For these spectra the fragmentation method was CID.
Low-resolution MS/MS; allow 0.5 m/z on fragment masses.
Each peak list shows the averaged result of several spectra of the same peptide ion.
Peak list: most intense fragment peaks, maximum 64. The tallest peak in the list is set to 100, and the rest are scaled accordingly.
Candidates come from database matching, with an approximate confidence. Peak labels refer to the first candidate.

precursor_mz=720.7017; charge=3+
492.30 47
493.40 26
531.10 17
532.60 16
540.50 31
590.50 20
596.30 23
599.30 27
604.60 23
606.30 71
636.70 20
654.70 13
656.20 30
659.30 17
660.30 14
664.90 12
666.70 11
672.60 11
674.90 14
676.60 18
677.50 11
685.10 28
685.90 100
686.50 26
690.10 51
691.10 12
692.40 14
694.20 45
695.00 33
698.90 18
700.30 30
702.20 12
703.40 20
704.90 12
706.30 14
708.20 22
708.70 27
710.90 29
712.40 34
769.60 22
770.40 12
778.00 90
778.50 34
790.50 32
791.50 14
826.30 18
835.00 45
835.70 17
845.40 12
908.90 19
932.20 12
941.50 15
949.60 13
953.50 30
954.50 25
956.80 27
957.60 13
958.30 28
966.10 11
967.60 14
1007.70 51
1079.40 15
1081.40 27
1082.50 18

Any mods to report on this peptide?
Yes, it is modified: carbamidomethylation on C8.

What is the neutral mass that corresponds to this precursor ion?
Result 2159.083 Da; calc: (m/z − 1.00728) × 3.

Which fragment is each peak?
492.30: y4+, 606.30: y5+, 790.50: y7+, 953.50: y8+, 692.40: b7+, 540.50: b10++, 685.90: b12++, 778.00: b14++, 835.00: b15++, 1007.70: b18++, 712.40: b13-H2O++, 791.50: y7+ isotope

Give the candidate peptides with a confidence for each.
HLGVVGEC[Carbamidomethyl]NIQYALNPFTK, probability 0.98

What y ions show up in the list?
y4, y5, y7 and y8.

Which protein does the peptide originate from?
Multifunctional protein ura1 (ura1, Q09794), residues 737 to 755.